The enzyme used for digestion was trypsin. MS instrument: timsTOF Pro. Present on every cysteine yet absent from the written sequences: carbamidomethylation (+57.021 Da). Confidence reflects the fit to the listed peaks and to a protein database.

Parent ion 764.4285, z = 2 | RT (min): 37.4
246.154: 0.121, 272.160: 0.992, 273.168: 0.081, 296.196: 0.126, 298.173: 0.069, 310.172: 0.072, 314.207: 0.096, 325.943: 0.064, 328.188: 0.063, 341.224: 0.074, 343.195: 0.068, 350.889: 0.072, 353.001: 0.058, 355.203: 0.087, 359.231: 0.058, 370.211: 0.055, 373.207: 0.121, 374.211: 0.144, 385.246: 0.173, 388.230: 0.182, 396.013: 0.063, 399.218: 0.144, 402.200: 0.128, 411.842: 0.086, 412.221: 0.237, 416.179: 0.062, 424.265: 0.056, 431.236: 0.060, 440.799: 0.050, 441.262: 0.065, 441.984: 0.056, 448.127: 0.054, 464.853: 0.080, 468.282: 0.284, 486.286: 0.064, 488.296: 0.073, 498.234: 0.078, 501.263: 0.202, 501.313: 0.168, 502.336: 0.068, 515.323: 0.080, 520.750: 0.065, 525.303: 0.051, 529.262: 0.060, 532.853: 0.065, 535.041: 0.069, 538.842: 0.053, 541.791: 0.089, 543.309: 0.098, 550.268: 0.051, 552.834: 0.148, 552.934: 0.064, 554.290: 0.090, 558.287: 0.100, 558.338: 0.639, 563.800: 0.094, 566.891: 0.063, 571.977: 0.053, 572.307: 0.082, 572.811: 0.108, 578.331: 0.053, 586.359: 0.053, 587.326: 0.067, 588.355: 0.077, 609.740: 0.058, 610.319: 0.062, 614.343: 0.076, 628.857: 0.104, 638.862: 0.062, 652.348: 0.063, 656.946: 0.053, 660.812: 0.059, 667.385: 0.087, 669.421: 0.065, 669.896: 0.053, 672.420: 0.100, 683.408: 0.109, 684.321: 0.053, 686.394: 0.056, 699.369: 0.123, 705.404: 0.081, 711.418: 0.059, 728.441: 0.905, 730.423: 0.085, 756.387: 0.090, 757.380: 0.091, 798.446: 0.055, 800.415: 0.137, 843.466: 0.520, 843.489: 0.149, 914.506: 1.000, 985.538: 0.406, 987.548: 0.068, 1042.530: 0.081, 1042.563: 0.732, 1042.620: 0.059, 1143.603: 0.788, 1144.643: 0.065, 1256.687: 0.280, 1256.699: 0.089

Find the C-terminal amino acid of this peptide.
Arginine, R.

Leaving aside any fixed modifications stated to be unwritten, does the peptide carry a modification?
None.

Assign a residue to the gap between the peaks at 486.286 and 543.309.
The gap amounts to 57.023; the matching residue is glycine (G) at residue mass 57.021.

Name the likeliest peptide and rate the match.
* TAVITGAADGIGLAAAR [99%]

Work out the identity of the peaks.
  246.154 y2
  272.160 b3
  296.196 int VIT-H2O
  314.207 int VIT
  343.195 int ITGA
  385.246 b4
  388.230 y4
  468.282 b5-H2O
  486.286 b5
  501.313 y5
  525.303 b6-H2O
  543.309 b6
  558.338 y6
  563.800 y13-NH3++
  572.307 y13++
  572.811 y13++ isotope
  586.359 a7
  614.343 b7
  628.857 y14++
  667.385 b8-H2O
  705.404 y16-NH3++
  711.418 y8-NH3
  728.441 y8
  800.415 b9
  843.466 y9
  914.506 y10
  985.538 y11
  1042.563 y12
  1143.603 y13
  1256.699 y14

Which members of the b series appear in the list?
b3, b4, b5, b6, b7 and b9.

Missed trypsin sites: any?
Zero.